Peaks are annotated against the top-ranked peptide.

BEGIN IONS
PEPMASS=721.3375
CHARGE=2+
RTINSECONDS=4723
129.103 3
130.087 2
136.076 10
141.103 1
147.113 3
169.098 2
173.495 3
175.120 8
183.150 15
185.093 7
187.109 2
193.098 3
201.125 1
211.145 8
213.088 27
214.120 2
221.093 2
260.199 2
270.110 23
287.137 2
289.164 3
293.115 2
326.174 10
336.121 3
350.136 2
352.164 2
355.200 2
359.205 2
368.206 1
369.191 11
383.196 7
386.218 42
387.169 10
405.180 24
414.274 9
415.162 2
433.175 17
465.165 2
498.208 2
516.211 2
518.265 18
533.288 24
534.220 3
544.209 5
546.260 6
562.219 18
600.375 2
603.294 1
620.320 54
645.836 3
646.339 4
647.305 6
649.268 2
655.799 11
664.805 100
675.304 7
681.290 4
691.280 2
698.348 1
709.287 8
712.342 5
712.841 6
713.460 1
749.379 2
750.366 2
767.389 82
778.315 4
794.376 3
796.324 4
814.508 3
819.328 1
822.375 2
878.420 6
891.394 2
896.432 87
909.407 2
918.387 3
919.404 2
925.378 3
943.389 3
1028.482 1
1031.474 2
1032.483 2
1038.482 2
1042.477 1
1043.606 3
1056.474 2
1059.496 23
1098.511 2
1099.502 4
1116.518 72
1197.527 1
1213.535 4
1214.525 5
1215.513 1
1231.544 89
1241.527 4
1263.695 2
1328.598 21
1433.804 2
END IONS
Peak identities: {"175.120": "y1", "289.164": "y2", "386.218": "y3", "533.288": "y4", "620.320": "y5", "767.389": "y6", "896.432": "y7", "1059.496": "y8", "1116.518": "y9", "1231.544": "y10", "1328.598": "y11", "664.805": "y11++", "211.145": "b2", "326.174": "b3", "383.196": "b4", "546.260": "b5", "675.304": "b6", "822.375": "b7", "909.407": "b8", "1056.474": "b9", "368.206": "y3-H2O", "369.191": "y3-NH3", "603.294": "y5-NH3", "749.379": "y6-H2O", "750.366": "y6-NH3", "878.420": "y7-H2O", "1042.477": "y8-NH3", "1098.511": "y9-H2O", "1099.502": "y9-NH3", "1213.535": "y10-H2O", "1214.525": "y10-NH3", "655.799": "y11-H2O++", "891.394": "b8-H2O", "183.150": "a2", "355.200": "a4", "518.265": "a5", "647.305": "a6", "794.376": "a7", "1028.482": "a9", "712.342": "prec-H2O++", "185.093": "int(PD-CO)", "193.098": "int(GY-CO)", "213.088": "int(PD)", "221.093": "int(GY)", "270.110": "int(PDG)", "293.115": "int(YE)", "336.121": "int(DGY)", "350.136": "int(GYE)", "433.175": "int(PDGY)", "465.165": "int(DGYE)", "562.219": "int(PDGYE)", "709.287": "int(PDGYEF)", "136.076": "Y immonium", "712.841": "prec-H2O++ isotope"}
Best match: LPDGYEFSFPNR
Certainty: 0.99
Molecular formula: C67H92N16O20
Monoisotopic mass: 1440.6674 Da
Mass error: -4.8 ppm
Intensity explained: 86%
Cleavages seen: 11 of 11
Measured neutral mass: 1440.660 Da

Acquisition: organism=Sus scrofa. The sample: material: vocal fold; treatment: decellularized. The digesting enzyme was trypsin. Mass spectrometer used: Orbitrap Fusion.